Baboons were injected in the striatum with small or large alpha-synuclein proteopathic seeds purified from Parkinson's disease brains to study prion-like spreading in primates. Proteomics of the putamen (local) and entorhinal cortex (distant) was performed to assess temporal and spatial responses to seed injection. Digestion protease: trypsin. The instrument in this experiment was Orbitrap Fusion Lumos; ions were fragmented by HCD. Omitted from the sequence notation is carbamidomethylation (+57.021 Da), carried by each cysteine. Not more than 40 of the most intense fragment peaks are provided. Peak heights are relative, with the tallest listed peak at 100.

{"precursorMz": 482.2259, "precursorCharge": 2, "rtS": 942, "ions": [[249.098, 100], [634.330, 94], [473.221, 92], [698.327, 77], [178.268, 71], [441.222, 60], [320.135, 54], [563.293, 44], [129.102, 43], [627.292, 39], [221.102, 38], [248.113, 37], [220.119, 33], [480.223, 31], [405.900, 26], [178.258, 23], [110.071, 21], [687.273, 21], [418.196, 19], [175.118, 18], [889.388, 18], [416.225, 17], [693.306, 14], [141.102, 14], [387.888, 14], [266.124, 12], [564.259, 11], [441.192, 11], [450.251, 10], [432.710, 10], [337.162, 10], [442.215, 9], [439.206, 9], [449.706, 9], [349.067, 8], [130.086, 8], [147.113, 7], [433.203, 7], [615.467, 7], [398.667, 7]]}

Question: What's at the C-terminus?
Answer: It is arginine (R).

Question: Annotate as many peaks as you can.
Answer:
175.12 → y1+
480.22 → y4+
627.29 → y5+
698.33 → y6+
418.20 → y7++
266.12 → b2+
337.16 → b3+
416.23 → y4-CH4SO+
563.29 → y5-CH4SO+
634.33 → y6-CH4SO+
248.11 → b2-H2O+
249.10 → b2-NH3+
320.14 → b3-NH3+
473.22 → precursor-H2O++
110.07 → imm H

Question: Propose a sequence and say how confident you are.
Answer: QHAFSM[+15.9949]AR
Probability: 0.99

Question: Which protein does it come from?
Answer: Synapsin-1 (SYN1, A0A096NAC9, Papio anubis), residues 187 to 194.